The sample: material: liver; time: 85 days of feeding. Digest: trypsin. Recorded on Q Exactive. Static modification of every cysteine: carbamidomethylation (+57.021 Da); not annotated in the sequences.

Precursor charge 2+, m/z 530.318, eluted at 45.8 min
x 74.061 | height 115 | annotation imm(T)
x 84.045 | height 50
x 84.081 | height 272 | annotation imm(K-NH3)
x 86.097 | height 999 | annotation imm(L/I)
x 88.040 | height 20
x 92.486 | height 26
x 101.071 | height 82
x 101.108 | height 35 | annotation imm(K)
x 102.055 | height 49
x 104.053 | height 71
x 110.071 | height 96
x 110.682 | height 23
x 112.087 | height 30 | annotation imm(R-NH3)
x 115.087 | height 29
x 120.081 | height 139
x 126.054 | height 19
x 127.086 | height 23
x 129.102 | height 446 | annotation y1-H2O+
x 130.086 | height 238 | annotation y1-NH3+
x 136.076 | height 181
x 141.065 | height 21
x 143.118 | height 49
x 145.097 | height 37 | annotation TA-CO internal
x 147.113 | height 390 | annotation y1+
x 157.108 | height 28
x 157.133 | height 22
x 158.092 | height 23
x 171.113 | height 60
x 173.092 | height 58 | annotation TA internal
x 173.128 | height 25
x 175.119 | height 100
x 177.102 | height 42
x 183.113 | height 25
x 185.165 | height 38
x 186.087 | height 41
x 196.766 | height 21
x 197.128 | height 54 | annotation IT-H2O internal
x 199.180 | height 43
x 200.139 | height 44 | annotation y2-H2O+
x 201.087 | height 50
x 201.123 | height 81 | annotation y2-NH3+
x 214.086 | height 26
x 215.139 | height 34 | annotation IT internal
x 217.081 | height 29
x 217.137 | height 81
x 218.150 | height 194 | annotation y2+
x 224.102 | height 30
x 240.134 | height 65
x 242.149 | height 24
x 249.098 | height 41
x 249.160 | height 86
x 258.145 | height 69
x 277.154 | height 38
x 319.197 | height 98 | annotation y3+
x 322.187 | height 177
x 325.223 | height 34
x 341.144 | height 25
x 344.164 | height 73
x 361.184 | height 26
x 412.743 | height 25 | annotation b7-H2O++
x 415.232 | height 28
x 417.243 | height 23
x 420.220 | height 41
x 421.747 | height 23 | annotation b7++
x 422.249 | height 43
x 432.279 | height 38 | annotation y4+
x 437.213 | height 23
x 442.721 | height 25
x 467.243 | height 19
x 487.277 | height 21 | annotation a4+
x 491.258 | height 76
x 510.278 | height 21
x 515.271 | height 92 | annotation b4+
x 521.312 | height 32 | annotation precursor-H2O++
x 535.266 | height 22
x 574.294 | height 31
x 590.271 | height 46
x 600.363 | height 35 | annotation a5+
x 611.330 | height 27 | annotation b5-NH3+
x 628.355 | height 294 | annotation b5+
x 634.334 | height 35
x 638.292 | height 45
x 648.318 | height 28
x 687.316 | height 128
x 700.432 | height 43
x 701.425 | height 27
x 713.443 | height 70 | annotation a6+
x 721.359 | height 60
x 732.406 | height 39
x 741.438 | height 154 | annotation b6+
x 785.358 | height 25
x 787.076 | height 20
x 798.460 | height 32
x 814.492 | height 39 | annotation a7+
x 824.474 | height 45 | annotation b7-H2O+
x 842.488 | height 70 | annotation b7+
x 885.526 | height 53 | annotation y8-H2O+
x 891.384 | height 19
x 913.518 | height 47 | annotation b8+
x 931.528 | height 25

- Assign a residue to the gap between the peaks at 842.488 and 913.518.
  A gap of 71.030 fits alanine (A), residue mass 71.037.

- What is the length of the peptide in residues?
  Its length is 9 residues.

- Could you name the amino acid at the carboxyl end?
  That is lysine (K).

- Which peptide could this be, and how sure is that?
  RWTALITAK
ID confidence: high

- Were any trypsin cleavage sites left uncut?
  Total missed: 1 (after R1).